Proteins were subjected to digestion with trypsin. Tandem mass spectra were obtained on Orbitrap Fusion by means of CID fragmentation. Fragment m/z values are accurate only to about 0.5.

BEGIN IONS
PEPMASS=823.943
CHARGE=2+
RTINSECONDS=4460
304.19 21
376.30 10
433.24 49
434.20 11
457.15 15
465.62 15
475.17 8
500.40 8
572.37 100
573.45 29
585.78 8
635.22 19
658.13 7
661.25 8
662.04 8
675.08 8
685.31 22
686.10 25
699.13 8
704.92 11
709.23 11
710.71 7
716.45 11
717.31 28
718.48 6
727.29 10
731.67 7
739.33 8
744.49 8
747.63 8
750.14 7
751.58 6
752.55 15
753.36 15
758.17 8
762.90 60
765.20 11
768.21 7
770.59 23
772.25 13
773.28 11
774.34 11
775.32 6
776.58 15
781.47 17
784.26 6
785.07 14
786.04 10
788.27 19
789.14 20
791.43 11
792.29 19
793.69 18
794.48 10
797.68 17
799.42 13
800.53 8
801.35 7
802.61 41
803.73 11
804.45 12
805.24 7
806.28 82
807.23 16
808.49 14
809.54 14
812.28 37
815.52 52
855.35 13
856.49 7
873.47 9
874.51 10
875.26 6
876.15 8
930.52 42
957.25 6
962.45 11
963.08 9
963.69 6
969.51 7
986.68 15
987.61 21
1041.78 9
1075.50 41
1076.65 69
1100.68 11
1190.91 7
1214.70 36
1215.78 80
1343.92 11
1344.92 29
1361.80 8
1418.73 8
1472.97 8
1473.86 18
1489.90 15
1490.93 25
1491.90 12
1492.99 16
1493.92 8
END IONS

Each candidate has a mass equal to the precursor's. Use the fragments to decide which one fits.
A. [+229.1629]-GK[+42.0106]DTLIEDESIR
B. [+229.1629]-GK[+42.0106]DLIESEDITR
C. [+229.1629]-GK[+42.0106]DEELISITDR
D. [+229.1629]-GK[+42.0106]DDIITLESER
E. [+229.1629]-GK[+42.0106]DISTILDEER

E fits best. Matched b and y ion counts: 6 for A, 8 for B, 5 for C, 8 for D and 17 for E.

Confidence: confident, 99%
Ion assignments:
| m/z | ion |
|---|---|
| 304.19 | y2 |
| 433.24 | y3 |
| 434.20 | y3 isotope |
| 572.37 | b3 |
| 573.45 | b3 isotope |
| 661.25 | y5 |
| 685.31 | b4 |
| 744.49 | a5 |
| 774.34 | y6 |
| 775.32 | y6 isotope |
| 873.47 | b6 |
| 962.45 | y8 |
| 969.51 | b7-NH3 |
| 986.68 | b7 |
| 1075.50 | y9 |
| 1214.70 | b9 |